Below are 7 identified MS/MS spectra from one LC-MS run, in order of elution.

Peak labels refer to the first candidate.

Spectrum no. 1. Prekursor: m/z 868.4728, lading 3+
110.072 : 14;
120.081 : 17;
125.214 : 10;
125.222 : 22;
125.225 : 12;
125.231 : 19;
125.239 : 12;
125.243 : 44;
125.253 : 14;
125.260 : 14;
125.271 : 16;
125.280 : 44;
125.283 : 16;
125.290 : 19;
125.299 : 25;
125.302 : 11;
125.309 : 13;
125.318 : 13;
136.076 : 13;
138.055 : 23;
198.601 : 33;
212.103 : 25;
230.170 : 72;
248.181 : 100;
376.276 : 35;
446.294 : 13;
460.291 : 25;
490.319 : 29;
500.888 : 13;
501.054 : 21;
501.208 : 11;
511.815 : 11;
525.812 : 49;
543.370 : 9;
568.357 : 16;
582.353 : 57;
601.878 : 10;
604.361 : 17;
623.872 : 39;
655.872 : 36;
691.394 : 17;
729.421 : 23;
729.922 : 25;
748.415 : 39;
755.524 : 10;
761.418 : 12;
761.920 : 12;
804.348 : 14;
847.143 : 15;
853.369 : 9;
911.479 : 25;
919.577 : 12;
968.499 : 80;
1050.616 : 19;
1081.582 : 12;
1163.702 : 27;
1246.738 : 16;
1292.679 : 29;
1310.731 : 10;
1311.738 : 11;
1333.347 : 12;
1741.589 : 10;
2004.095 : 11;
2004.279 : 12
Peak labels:
y1: 376.276
y2: 490.319
y3: 604.361
y4: 691.394
y5: 748.415
y6: 911.479
y7: 968.499
y8: 1081.582
y10: 1292.679
b4: 919.577
b4(2+): 460.291
b5: 1050.616
b5(2+): 525.812
b6: 1163.702
b6(2+): 582.353
b7: 1310.731
b7(2+): 655.872
b9(2+): 761.418
b7-64: 1246.738
immonium F: 120.081
immonium Y: 136.076
whole tag: 230.170
b9(2+) iso1: 761.920
b7 iso1: 1311.738
Best match: [TMT6plex]-FK[TMT6plex]GQMLM[Oxidation]PNIGYGSNNK[TMT6plex] isolated at M+1
Confidence in the match: high, 99%
Modifications: a TMT 6/10/11-plex tag on the N-terminus, a TMT 6/10/11-plex tag on K2, oxidation on M7 and a TMT 6/10/11-plex tag on K17
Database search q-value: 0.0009
Observed mass: 2602.397 Da (M+1 peak)
Order not fixed by the main ion series: F1-Q4, P8-N9

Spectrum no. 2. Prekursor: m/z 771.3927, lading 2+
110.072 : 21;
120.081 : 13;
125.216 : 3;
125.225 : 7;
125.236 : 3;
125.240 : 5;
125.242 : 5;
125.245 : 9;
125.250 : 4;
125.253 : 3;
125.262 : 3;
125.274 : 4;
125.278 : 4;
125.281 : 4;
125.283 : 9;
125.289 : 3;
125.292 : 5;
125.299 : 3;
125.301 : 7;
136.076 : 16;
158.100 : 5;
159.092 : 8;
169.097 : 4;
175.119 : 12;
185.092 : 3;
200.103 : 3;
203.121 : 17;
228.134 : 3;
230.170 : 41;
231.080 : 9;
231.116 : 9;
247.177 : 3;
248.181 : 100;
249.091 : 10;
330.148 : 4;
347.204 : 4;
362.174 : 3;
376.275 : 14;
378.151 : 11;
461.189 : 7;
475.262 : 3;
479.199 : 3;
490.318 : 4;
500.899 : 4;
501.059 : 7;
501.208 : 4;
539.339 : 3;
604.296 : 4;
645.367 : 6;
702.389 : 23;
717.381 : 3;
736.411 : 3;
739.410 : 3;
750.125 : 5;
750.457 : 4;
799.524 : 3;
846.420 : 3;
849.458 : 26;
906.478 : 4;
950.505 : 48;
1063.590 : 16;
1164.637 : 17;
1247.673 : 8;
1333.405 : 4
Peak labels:
y1: 175.119
y3: 347.204
y4: 475.262
y6: 645.367
y7: 702.389
y8: 849.458
y9: 950.505
y10: 1063.590
y11: 1164.637
b2: 231.116
b3: 378.151
b4: 479.199
y12-64: 1247.673
b4-18: 461.189
a2: 203.121
internal-GGI: 228.134
internal-M[Oxidation]TL: 362.174
immonium F: 120.081
Best match: MVM[Oxidation]TLTFGGIQATR
Confidence in the match: high, 98%
Modifications: oxidation on M3
Mass error: -2.2 ppm
Observed mass: 1540.771 Da
Order not fixed by the main ion series: M1-V2, G9-I10, A12-T13

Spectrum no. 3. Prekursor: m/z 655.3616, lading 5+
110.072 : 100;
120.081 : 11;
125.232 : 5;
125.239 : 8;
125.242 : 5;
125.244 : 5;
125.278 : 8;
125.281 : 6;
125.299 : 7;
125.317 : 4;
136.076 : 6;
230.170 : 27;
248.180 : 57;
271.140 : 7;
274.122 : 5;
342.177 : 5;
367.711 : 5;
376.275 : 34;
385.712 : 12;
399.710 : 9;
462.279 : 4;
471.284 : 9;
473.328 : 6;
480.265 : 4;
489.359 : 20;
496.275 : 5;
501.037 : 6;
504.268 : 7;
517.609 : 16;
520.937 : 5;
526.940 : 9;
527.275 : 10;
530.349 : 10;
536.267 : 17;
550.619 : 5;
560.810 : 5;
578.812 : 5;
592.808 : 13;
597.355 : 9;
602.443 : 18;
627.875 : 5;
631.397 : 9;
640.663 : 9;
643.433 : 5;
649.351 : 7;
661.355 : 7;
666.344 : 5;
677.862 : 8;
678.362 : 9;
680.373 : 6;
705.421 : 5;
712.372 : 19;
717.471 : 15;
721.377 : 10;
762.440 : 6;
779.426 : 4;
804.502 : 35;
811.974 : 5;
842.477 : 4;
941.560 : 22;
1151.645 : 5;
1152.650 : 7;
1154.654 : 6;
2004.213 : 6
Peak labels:
y1: 376.275
y2: 489.359
y3: 602.443
y4: 717.471
y5: 804.502
y6: 941.560
y6(2+): 471.284
y11(2+): 705.421
y12(2+): 762.440
y13(2+): 811.974
b4: 661.355
b5(2+): 399.710
b7(2+): 536.267
b8(2+): 592.808
b9(2+): 649.351
b10(2+): 677.862
b11(2+): 721.377
b12(3+): 526.940
b13(3+): 550.619
b16(3+): 640.663
y6-18(2+): 462.279
b4-64: 597.355
b11-18(2+): 712.372
internal-VNG: 271.140
internal-LC[Carbamidomethyl]: 274.122
internal-AVNG: 342.177
immonium H: 110.072
whole tag: 230.170
b12(3+) iso1: 527.275
b10(2+) iso1: 678.362
Best match: [TMT6plex]-VNM[Oxidation]AHLC[Carbamidomethyl]ILGSHAVNGVAQIHSDIIK[TMT6plex] isolated at M+1
Confidence in the match: fairly high, 95%
Modifications: a TMT 6/10/11-plex tag on the N-terminus, oxidation on M3, carbamidomethylation on C7 and a TMT 6/10/11-plex tag on K26
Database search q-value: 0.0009
Observed mass: 3271.772 Da (M+1 peak)
Order not fixed by the main ion series: V1-A4, L6-C7, V17-I20

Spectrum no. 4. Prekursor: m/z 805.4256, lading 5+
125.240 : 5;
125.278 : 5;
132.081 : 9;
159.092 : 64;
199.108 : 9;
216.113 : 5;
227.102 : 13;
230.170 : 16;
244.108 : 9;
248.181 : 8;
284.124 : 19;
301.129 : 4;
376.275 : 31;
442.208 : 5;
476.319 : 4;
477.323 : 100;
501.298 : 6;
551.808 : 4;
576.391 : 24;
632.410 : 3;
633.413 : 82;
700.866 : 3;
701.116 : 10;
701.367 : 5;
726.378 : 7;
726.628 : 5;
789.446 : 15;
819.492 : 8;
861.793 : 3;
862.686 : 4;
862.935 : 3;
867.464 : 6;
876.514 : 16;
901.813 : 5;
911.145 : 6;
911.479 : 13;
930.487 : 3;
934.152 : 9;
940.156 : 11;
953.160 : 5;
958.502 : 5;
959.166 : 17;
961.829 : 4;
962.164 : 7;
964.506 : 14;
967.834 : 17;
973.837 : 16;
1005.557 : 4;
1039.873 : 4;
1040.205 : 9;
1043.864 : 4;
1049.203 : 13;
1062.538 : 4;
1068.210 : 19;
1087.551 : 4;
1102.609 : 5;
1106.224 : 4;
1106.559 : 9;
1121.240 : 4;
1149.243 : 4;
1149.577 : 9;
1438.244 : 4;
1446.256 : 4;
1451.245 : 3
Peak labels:
y1: 376.275
y2: 477.323
y3: 576.391
y4: 633.413
y5: 819.492
y6: 876.514
y7: 1005.557
y8: 1102.609
y8(2+): 551.808
b2: 501.298
b8(2+): 789.446
b18(3+): 867.464
b19(3+): 911.145
b20(3+): 940.156
b21(3+): 973.837
b23(3+): 1049.203
b24(3+): 1068.210
b26(3+): 1149.243
b21-18(2+): 1451.245
internal-TP: 199.108
internal-GW-28: 216.113
internal-PE: 227.102
internal-GW: 244.108
internal-PEG: 284.124
internal-GWG: 301.129
immonium W: 159.092
whole tag: 230.170
b19(3+) iso1: 911.479
b26(3+) iso1: 1149.577
Best match: [TMT6plex]-RDYWEQLK[TMT6plex]PASGRPLC[Carbamidomethyl]PSMSTPEGWGVTK[TMT6plex] isolated at M+2
Confidence in the match: fairly high, 90%
Modifications: a TMT 6/10/11-plex tag on the N-terminus, a TMT 6/10/11-plex tag on K8, carbamidomethylation on C16 and a TMT 6/10/11-plex tag on K29
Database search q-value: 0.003
Observed mass: 4022.092 Da (M+2 peak)
Order not fixed by the main ion series: R1-D2, Y3-K8, P9-S18

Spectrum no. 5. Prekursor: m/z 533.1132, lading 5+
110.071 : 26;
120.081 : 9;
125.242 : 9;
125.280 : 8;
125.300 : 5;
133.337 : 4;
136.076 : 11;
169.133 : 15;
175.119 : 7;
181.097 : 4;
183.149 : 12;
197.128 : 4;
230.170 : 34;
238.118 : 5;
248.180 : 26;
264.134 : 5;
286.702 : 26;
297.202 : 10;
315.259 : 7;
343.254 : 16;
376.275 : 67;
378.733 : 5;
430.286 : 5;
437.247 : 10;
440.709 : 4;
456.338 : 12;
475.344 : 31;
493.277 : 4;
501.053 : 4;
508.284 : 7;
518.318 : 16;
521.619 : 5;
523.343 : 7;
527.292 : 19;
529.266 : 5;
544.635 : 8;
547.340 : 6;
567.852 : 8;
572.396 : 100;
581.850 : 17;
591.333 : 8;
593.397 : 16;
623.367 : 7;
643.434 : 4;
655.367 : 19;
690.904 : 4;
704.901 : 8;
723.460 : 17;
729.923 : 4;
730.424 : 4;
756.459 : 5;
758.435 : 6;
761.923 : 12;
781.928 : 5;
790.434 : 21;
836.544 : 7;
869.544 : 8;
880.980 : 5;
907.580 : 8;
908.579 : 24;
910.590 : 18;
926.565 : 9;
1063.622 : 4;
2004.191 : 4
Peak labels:
y1: 376.275
y2: 475.344
y3: 572.396
y3(2+): 286.702
b1: 343.254
b2: 456.338
b3: 593.397
b3(2+): 297.202
b4: 756.459
b4(2+): 378.733
b5: 869.544
b6: 926.565
b7: 1063.622
b8(2+): 581.850
b9(2+): 655.367
b9(3+): 437.247
b10(2+): 704.901
b11(2+): 761.923
b11(3+): 508.284
b12(2+): 790.434
b12(3+): 527.292
a1: 315.259
internal-PV-28: 169.133
internal-PV: 197.128
immonium H: 110.071
immonium Y: 136.076
whole tag: 230.170
Best match: [TMT6plex]-LLHYLGHVM[Oxidation]VNGPTTPLPVK[TMT6plex] isolated at M+1
Confidence in the match: high, 99%
Modifications: a TMT 6/10/11-plex tag on the N-terminus, oxidation on M9 and a TMT 6/10/11-plex tag on K20
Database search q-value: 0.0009
Observed mass: 2660.530 Da (M+1 peak)
Order not fixed by the main ion series: P13-L17

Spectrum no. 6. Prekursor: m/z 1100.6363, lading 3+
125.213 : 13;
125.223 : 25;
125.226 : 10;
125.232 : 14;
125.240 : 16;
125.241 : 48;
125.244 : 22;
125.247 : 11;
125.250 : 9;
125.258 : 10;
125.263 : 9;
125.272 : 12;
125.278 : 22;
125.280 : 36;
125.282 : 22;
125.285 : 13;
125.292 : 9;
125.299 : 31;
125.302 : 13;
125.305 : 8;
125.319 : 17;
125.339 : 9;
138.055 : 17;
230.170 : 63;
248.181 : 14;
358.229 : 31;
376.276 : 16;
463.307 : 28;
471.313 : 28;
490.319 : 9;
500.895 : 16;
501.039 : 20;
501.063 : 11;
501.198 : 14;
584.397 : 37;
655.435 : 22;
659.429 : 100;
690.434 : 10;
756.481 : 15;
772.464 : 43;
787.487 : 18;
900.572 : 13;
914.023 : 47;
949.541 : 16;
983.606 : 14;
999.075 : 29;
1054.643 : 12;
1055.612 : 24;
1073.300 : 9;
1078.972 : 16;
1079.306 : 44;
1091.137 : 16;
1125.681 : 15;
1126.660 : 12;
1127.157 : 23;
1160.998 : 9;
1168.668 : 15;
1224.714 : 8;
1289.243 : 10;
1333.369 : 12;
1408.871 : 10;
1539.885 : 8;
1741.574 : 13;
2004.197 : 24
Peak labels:
y1: 376.276
y2: 463.307
y4: 659.429
y5: 787.487
y6: 900.572
b1: 358.229
b2: 471.313
b3: 584.397
b4: 655.435
b5: 756.481
b11(2+): 772.464
b14(2+): 914.023
b15(2+): 949.541
b16(2+): 999.075
b17(2+): 1055.612
b18(2+): 1091.137
b19(2+): 1126.660
y7-64: 983.606
y8-64: 1054.643
y9-64: 1125.681
y12-64: 1408.871
p-64(3+): 1078.972
whole tag: 230.170
p-64(3+) iso1: 1079.306
b19(2+) iso1: 1127.157
Best match: [TMT6plex]-QLLATASGSQK[TMT6plex]PADAVLAAM[Oxidation]LQPVSK[TMT6plex] isolated at M+1
Confidence in the match: fairly high, 90%
Modifications: a TMT 6/10/11-plex tag on the N-terminus, a TMT 6/10/11-plex tag on K11, oxidation on M20 and a TMT 6/10/11-plex tag on K26
Observed mass: 3298.887 Da (M+1 peak)
Order not fixed by the main ion series: A6-K11, P12-D14, P23-V24

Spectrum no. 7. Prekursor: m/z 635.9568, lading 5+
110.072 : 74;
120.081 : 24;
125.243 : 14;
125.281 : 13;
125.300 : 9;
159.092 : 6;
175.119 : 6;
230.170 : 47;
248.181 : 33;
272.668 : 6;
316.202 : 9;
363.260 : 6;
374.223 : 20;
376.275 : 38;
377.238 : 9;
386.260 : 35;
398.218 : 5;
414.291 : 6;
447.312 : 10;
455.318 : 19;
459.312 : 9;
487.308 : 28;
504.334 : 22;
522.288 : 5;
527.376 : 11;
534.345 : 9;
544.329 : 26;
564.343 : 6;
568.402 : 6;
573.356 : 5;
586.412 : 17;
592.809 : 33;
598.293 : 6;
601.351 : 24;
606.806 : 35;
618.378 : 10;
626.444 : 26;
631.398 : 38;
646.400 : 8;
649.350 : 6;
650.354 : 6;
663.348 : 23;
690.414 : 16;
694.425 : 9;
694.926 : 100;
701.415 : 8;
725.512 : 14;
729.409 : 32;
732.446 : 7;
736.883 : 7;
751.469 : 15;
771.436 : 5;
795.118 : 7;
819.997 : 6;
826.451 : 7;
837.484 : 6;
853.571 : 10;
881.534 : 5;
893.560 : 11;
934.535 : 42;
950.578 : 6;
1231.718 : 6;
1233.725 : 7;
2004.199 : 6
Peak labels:
y1: 376.275
y2: 504.334
y3: 690.414
y4: 837.484
y5: 934.535
y6(2+): 646.400
y7(2+): 694.926
y8(2+): 751.469
y9(2+): 819.997
b2: 374.223
b3: 487.308
b4: 544.329
b5: 601.351
b6: 729.409
a3: 459.312
a5: 573.356
a6: 701.415
internal-LFH: 398.218
internal-PK[TMT6plex]: 455.318
internal-LPK[TMT6plex]: 568.402
immonium H: 110.072
immonium F: 120.081
immonium W: 159.092
whole tag: 230.170
Best match: [TMT6plex]-SGLGGQVDM[Oxidation]DALFHLPK[TMT6plex]PFWQK[TMT6plex] isolated at M+1
Confidence in the match: high, 99%
Modifications: a TMT 6/10/11-plex tag on the N-terminus, oxidation on M9, a TMT 6/10/11-plex tag on K17 and a TMT 6/10/11-plex tag on K22
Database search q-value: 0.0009
Observed mass: 3174.748 Da (M+1 peak)
Order not fixed by the main ion series: S1-G2, V7-F13

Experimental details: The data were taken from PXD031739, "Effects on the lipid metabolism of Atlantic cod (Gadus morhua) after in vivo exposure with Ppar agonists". Organism: Gadus morhua. Conditions of this sample: material: liver. The digest was prepared with trypsin. The instrument in this experiment was Q Exactive; ions were fragmented by HCD.